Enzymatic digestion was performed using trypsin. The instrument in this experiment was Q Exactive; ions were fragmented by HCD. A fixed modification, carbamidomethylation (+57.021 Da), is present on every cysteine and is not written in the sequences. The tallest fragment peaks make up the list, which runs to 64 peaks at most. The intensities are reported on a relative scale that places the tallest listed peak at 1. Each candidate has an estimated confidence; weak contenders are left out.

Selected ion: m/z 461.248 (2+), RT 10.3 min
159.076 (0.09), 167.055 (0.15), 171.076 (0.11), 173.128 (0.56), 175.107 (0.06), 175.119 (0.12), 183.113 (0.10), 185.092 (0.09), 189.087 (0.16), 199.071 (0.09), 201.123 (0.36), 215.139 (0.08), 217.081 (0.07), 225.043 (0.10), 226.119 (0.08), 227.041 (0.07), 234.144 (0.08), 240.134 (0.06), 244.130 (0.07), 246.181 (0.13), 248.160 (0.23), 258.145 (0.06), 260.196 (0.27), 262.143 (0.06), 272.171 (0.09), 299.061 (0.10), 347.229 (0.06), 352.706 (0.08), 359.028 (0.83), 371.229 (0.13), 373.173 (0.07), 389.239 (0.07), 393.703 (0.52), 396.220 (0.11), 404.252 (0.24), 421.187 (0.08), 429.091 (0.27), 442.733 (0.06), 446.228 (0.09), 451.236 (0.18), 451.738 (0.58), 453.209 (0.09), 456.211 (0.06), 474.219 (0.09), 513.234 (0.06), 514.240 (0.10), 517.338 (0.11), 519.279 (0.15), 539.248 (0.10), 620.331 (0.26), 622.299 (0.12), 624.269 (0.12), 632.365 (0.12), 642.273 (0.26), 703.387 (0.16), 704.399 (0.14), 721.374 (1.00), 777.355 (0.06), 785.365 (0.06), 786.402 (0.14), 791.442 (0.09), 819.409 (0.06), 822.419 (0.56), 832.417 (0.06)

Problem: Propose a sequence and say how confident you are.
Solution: VTTTDGVTK 99%

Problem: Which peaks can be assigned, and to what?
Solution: 248.160 y2, 347.229 y3, 404.252 y4, 519.279 y5, 620.331 y6, 721.374 y7, 822.419 y8, 201.123 b2, 183.113 b2-H2O, 173.128 a2, 240.134 internal-GVT-H2O, 258.145 internal-GVT, 373.173 internal-TDGV